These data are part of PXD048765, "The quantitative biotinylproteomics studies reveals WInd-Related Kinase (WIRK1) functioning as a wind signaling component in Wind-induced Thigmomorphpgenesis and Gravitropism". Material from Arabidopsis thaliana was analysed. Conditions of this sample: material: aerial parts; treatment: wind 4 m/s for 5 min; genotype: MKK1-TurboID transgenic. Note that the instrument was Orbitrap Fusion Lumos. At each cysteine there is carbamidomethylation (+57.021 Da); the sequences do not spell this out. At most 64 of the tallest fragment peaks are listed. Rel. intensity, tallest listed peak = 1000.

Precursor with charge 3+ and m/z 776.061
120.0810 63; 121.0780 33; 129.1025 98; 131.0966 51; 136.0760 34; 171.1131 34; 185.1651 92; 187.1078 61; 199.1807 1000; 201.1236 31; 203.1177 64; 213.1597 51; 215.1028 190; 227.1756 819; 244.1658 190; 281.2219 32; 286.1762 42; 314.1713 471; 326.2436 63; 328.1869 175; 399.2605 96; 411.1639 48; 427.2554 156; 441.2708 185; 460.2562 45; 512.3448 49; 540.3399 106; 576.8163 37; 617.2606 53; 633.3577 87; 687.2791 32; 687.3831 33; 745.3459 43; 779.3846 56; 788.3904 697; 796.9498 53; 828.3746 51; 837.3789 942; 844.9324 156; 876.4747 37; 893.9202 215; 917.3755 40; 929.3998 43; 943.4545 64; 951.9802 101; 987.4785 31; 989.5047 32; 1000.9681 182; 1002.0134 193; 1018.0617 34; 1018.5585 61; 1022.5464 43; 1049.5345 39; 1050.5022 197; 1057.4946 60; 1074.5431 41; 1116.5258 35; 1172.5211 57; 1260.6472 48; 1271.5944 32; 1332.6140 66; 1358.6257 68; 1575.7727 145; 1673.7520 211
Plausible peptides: {"LLVDVIPSMSVDKLEEFS(ph)PK": "secure"}
Modifications: phosphorylation on S18
Formula: C102H169N22O35PS
Explained intensity: 84%
Neutral mass: 2325.161 Da
Matched peaks: {"199.18": "a2", "837.38": "y14²⁺", "227.18": "b2", "788.39": "y14-H3PO4²⁺", "314.17": "internal VDV", "893.92": "y15²⁺", "1673.75": "y14", "1050.50": "y18²⁺", "244.17": "y2", "215.10": "internal VD", "441.27": "b4", "1000.97": "y17²⁺", "328.19": "internal LVD", "844.93": "y15-H3PO4²⁺", "427.26": "internal LVDV", "1575.77": "y14-H3PO4", "540.34": "b5", "951.98": "y17-H3PO4²⁺", "129.10": "y1-H2O", "185.17": "internal LV-CO", "1358.63": "y11", "943.45": "y16²⁺", "120.08": "Imm-F", "326.24": "b3", "187.11": "internal SV", "1057.49": "y8", "1172.52": "y9", "617.26": "internal PSMSVD", "213.16": "internal LV", "828.37": "y14-H2O²⁺", "512.34": "a5", "411.16": "y3", "1260.65": "y11-H3PO4", "460.26": "y4-H3PO4", "929.40": "y7", "1074.54": "y9-H3PO4", "687.28": "y5", "1271.59": "y10"}